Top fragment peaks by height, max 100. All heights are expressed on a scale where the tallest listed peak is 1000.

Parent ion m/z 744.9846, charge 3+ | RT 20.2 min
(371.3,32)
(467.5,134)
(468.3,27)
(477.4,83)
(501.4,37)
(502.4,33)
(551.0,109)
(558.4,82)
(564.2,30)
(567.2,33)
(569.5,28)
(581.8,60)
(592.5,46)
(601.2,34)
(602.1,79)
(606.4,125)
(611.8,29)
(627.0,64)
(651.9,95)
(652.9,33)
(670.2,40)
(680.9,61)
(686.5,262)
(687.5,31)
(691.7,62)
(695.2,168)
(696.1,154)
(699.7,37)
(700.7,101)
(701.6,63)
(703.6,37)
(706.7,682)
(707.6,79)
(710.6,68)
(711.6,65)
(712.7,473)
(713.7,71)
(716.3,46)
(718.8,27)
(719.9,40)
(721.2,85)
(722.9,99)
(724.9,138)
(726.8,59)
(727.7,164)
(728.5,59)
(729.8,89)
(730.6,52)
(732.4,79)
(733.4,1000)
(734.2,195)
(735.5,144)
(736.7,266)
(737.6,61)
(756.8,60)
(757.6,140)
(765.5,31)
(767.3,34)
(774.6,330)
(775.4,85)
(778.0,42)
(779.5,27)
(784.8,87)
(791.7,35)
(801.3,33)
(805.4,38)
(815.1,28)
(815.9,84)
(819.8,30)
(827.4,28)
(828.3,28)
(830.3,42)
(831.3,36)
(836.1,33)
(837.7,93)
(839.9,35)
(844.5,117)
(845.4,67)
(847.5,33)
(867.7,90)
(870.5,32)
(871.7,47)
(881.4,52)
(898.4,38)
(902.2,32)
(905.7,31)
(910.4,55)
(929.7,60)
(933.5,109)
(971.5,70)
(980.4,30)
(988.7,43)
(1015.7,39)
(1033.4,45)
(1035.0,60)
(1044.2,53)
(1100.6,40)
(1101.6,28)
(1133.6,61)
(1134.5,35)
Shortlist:
- LQEEGEASSTTS(ph)PTEETTQK (high)
Calculated monoisotopic mass: 2231.9319 Da | Intensity explained: 29% | Cleavages seen: 11 of 19 | Organism: Homo sapiens | Measured neutral mass: 2231.932 Da
Peaks accounted for: 712.7 parent-H3PO4 3+, 774.6 y14 2+, 686.5 b6, 735.5 y6, 757.6 b7, 467.5 y8 2+, 606.4 y5, 844.5 b8, 933.5 y8, 551.0 y9 2+, 651.9 y11 2+, 867.7 y16 2+, 477.4 y4, 558.4 b11-H2O 2+, 845.4 b8 isotope, 1133.6 b11, 1100.6 y9, 1134.5 b11 isotope, 371.3 b3, 687.5 b6 isotope, 1101.6 y9 isotope

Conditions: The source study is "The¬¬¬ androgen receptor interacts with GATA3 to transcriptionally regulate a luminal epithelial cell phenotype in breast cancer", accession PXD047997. The sample analysed here came from Homo sapiens. Sample conditions: material: breast cancer cell line chromatin; extract: chromatin immunoprecipitation (RIME). Cleaved with trypsin. Instrument: LTQ Orbitrap Velos (fragmentation by CID). Fragment tolerance: 0.5 m/z.